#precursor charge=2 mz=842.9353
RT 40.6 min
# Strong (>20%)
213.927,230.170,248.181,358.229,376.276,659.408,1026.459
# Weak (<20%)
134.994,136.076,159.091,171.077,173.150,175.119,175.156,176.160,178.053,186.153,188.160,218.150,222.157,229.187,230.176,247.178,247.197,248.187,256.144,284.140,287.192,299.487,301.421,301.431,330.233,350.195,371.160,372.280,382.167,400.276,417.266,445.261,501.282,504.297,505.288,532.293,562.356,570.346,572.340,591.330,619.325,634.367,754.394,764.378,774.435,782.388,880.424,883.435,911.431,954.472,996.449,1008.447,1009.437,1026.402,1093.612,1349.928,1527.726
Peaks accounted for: 376.276 [y1], 562.356 [y2], 659.408 [y3], 774.435 [y4], 358.229 [b1], 445.261 [b2], 532.293 [b3], 619.325 [b4], 782.388 [b5], 911.431 [b6], 1026.459 [b7], 764.378 [b5-H2O], 1008.447 [b7-H2O], 1009.437 [b7-NH3], 330.233 [a1], 417.266 [a2], 504.297 [a3], 591.330 [a4], 754.394 [a5], 883.435 [a6], 256.144 [internal PW-CO], 284.140 [internal PW], 136.076 [imm(Y)], 159.091 [imm(W)], 230.170 [intact tag]
What it could be:
1) (tmt)-QSSSYEDPWK(tmt) 99%
Mods: a TMT 6/10/11-plex tag on the N-terminus and a TMT 6/10/11-plex tag on K10 | Calculated mass: 1683.8510 Da | Precursor mass error: +3.0 ppm | Share of listed intensity explained: 68% | Protein: RalBP1-associated Eps domain-containing protein 1 (Reps1, O54916) | Protein positions: 271-280 | Taxon: Mus musculus

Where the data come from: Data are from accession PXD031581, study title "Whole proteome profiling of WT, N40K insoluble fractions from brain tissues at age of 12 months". The origin of the sample is Mus musculus. Experimental condition: run type: fraction series; material: hippocampus; time: 12 months of age; extract: RIPA-insoluble fraction (8 M urea, 2% SDS); tmt mix: wild type and N40K transgenic; fraction: 36. Cleavage enzyme: trypsin. Acquisition details: instrument Q Exactive HF, fragmentation HCD.